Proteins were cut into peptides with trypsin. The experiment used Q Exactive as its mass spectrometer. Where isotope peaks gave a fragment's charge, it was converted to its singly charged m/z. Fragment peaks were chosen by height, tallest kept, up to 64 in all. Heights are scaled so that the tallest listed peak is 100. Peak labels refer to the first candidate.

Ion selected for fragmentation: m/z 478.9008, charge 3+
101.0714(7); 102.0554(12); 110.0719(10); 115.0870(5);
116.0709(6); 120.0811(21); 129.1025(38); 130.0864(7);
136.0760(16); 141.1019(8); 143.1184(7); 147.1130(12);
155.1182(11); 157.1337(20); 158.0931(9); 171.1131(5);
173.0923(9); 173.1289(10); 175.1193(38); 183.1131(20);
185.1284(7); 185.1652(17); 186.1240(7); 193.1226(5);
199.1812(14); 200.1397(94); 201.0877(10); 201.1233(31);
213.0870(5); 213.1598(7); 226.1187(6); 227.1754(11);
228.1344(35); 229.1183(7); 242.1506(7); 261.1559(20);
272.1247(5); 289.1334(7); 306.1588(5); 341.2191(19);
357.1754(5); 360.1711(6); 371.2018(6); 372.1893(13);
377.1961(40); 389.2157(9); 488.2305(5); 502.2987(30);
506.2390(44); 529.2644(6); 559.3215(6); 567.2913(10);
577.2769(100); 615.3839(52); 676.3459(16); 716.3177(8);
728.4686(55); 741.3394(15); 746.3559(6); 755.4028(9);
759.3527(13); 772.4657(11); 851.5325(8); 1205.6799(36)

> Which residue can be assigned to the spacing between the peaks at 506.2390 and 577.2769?
The difference is 71.0379, which corresponds to alanine (A), residue mass 71.0371.

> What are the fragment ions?
- 175.1193: y1 +R
- 306.1588: y2 +M
- 377.1961: y3 +A
- 506.2390: y4 +E
- 577.2769: y5 +A
- 676.3459: y6 +V
- 186.1240: b2 +GK
- 529.2644: b5 +DLD
- 759.3527: b7 +ET
- 158.0931: y1-NH3
- 289.1334: y2-NH3
- 360.1711: y3-NH3
- 488.2305: y4-H2O
- 741.3394: b7-H2O
- 272.1247: int. AEA
- 102.0554: immonium E

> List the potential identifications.
GKDLDETVAEAMR [99%]

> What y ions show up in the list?
y1, y2, y3, y4, y5 and y6.

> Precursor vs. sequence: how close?
The expected m/z is 478.9013, making the error -1.0 ppm.